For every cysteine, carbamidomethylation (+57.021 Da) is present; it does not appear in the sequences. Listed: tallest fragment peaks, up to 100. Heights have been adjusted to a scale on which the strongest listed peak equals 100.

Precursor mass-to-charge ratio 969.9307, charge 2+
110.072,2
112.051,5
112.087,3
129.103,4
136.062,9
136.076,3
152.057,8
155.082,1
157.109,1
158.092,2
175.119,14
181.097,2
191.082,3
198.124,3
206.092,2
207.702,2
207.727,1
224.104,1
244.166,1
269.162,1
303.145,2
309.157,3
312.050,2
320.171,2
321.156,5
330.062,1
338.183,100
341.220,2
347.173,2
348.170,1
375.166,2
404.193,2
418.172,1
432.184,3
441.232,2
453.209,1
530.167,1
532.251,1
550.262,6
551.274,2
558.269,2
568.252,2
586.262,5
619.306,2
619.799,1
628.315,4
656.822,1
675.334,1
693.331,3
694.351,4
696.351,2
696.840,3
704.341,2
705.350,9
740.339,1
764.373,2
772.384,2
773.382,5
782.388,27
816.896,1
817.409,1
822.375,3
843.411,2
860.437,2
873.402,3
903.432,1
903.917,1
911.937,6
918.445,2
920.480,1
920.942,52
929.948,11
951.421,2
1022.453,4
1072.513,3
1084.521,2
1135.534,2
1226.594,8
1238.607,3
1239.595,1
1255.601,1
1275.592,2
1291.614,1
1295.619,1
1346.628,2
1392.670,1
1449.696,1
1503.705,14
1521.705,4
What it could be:
#1 (-17.03)-QPS(+79.97)PGPGPGPGSGPRPDYR, 99%
Modifications: cyclisation to pyroglutamate on the N-terminus and phosphorylation on S3
Error: +2.4 ppm
Matched intensity: 68%
Cleavages seen: 10 of 18
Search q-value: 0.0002
Protein: Chitin synthase regulator 3 (NCU02351, V5IML5)
Observed mass: 1937.847 Da
Residues the ladder does not order: Q1-S3, P4-G5, P8-G9, P10-S12, G13-R15
Annotation:
- 175.119: y_1
- 338.183: y_2
- 453.209: y_3
- 550.262: y_4
- 860.437: y_7
- 551.274: y_10^2
- 628.315: y_12^2
- 656.822: y_13^2
- 705.350: y_14^2
- 782.388: y_16^2
- 530.167: b_5
- 157.109: y_1-H2O
- 158.092: y_1-NH3
- 320.171: y_2-H2O
- 321.156: y_2-NH3
- 532.251: y_4-H2O
- 843.411: y_7-NH3
- 1084.521: y_10-NH3
- 619.306: y_12-H2O^2
- 619.799: y_12-NH3^2
- 1295.619: y_13-NH3
- 1392.670: y_14-NH3
- 696.351: y_14-H2O^2
- 696.840: y_14-NH3^2
- 1449.696: y_15-NH3
- 773.382: y_16-H2O^2
- 816.896: y_17-H3PO4^2
- 191.082: b_2-H2O
- 375.166: b_4-H3PO4
- 432.184: b_5-H3PO4
- 586.262: b_7-H3PO4
- 740.339: b_9-H3PO4
- 1291.614: b_15-H3PO4
- 1503.705: b_17-H3PO4
- 181.097: a_2
- 920.942: p-H3PO4^2
- 155.082: int PG
- 309.157: int PGPG
- 112.087: imm(R-NH3)
- 136.076: imm(Y)

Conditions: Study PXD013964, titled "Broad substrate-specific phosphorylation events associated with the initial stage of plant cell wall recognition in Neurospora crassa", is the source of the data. In terms of species, the sample is from Neurospora crassa. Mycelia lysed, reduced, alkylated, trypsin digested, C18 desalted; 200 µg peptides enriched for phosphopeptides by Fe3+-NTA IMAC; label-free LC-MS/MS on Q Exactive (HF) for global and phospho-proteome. Experimental condition: strain: FGSC 2489; genotype: wild type; medium: Vogel's salts, pre-grown on 2% sucrose; treatment: D-glucose; dose: 2 mM; time: 2 minute; extract: IMAC phosphopeptide enrichment. For digestion, trypsin was used.